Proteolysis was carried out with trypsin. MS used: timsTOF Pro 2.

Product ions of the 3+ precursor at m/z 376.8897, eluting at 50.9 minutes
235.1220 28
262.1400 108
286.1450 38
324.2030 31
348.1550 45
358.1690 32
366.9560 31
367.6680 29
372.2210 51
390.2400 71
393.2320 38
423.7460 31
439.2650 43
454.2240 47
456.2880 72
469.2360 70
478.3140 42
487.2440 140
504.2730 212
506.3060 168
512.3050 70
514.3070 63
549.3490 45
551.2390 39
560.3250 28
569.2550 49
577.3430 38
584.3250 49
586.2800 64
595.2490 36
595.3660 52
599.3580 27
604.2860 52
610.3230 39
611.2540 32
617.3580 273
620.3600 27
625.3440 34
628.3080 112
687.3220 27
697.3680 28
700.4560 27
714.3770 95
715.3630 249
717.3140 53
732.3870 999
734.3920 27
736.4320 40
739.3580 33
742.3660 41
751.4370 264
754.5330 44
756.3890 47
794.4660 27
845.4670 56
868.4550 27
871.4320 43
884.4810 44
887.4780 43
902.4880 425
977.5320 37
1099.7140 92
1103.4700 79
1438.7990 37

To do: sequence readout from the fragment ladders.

The precursor ion (m/z 376.8897, charge 3+) has a neutral mass of 1127.647 Da.

y ions in order from the C-terminus, measured from water plus a proton (19.018):
y2 262.1400: +243.1222 = a gap that fits D + K, or R + S (order open)
y4 504.2730: +242.1330 = a gap that fits E + L/I, or K + N (order open)
y5 617.3580: +113.0850 = L/I
y6 732.3870: +115.0290 = D
y7 845.4670: +113.0800 = L/I
y8 902.4880: +57.0210 = G
MH+ - last y ion: 226.17 = a mass that would fit L/I + L/I

Partial sequence: {226.17}GLDL{242.1330}{243.1222}. Read L as L or I.

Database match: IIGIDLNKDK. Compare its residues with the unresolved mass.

II weighs 226.168, for the gap of 226.17.
NK weighs 242.138, for the gap of 242.1330.
DK weighs 243.122, for the gap of 243.1222.
The whole peptide comes to 1127.655 Da, against 1127.647 measured.

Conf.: confident
Identified fragments:
- y2 +DK, 262.1400
- y4 +NK, 504.2730
- y5 +L, 617.3580
- y6 +D, 732.3870
- y7 +I, 845.4670
- y8 +G, 902.4880
- b5, 512.3050
- y3-H2O, 372.2210
- y4-NH3, 487.2440
- y6-H2O, 714.3770
- y6-NH3, 715.3630
- y8-H2O, 884.4810
- int(NKD), 358.1690